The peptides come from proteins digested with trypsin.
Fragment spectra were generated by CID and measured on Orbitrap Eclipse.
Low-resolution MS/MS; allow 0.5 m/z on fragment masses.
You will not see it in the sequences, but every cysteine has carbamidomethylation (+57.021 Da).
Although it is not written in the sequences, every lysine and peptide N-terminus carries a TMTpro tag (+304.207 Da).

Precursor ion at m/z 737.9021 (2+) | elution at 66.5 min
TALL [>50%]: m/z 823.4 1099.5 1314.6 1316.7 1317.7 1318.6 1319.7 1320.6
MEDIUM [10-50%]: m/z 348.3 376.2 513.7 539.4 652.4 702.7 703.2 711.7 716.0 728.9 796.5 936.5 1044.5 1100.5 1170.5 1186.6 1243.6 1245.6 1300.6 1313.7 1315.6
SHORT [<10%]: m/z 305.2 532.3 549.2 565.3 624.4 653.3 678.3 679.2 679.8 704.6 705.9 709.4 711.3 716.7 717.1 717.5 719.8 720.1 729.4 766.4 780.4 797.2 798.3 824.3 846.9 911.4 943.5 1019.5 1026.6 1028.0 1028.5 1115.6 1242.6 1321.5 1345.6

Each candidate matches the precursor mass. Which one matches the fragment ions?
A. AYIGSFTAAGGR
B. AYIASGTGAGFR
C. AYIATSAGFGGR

A
b and y ions matched in the spectrum: 17 for A, 7 for B and 11 for C.

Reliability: very high
Peak identities: 348.3 -> a1, 376.2 -> b1, 532.3 -> y6, 539.4 -> b2, 624.4 -> a3, 652.4 -> b3, 653.3 -> b3 isotope, 679.2 -> y7, 709.4 -> b4, 728.9 -> p-H2O++, 766.4 -> y8, 796.5 -> b5, 823.4 -> y9, 824.3 -> y9 isotope, 936.5 -> y10, 943.5 -> b6, 1026.6 -> b7-H2O, 1044.5 -> b7, 1099.5 -> y11, 1100.5 -> y11 isotope, 1115.6 -> b8, 1186.6 -> b9, 1243.6 -> b10, 1300.6 -> b11